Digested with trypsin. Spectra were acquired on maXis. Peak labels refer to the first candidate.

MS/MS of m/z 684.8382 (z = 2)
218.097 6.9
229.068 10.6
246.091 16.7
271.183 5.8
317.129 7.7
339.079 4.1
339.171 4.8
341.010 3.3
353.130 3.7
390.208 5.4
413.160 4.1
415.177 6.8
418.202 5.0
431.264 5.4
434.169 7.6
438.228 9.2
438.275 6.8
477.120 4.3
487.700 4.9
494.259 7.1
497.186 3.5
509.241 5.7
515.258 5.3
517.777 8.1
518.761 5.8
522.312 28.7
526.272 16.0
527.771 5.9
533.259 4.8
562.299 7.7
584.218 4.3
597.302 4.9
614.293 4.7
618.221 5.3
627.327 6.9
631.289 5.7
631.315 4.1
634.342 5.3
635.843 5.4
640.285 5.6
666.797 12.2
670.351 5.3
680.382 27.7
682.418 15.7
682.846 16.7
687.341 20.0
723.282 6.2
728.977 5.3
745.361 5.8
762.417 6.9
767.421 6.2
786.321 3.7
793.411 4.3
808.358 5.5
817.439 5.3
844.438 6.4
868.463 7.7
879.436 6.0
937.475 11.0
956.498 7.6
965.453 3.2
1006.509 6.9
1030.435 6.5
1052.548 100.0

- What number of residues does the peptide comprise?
  The peptide has 13 residues.

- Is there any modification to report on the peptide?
  The answer is no.

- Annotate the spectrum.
  218.10 a2, 229.07 b2-17, 246.09 b2, 317.13 b3, 517.78 y10-18(2+), 522.31 y4, 562.30 y11(2+), 680.38 y6, 767.42 y7, 868.46 y8, 937.48 y9-18, 1052.55 y10

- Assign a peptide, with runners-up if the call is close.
  * NMAPSTSGTPIHR, 0.99

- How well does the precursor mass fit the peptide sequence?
  With a calculated m/z of 684.8381, the error comes to +0.2 ppm.

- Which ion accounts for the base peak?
  m/z 1052.548 is identified as y10, representing the last 10 residues (PSTSGTPIHR), charge 1+.

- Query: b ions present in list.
  b2 and b3.

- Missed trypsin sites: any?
  The peptide contains none.